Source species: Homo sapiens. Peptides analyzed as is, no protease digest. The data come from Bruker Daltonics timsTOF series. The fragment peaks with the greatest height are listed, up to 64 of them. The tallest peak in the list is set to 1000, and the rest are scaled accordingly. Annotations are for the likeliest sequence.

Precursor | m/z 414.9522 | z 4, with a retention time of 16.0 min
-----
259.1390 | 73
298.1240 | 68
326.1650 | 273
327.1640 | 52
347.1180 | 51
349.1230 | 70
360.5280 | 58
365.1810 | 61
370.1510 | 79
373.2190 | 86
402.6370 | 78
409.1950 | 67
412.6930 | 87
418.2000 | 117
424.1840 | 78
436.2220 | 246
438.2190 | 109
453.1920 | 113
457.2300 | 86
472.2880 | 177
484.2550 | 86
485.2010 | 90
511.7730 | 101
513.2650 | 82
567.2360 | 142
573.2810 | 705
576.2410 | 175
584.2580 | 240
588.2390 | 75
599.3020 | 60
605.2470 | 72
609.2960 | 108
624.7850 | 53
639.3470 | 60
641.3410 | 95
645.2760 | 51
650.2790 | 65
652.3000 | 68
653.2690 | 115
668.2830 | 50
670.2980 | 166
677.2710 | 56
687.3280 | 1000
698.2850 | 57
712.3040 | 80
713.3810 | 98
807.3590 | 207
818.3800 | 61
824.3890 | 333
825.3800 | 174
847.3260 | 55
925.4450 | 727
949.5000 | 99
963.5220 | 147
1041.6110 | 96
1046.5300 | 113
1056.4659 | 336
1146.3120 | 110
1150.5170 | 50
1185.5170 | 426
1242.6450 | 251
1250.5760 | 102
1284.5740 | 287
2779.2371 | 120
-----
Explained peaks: 436.2220 = y3, 573.2810 = y4, 687.3280 = y5, 824.3890 = y6, 412.6930 = y6^2, 925.4450 = y7, 1056.4659 = y8, 1185.5170 = y9, 1284.5740 = y10, 373.2190 = b3, 472.2880 = b4, 670.2980 = y5-17, 807.3590 = y6-17, 584.2580 = y9-18^2, 259.1390 = b2-17, 326.1650 = internal PVE, 370.1510 = internal MTH, 327.1640 = internal PVE isotope, 825.3800 = y6 isotope
Top hit: KFPVEMTHNHNFR, probability 0.99
Modified residues: none; Theoretical neutral mass: 1655.7991 Da; Mass error: -11.7 ppm; Share of listed intensity explained: 59%; Backbone bonds with an ion: 8 of 12; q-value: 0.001; Protein match: Heparin cofactor 2 (SERPIND1, P05546)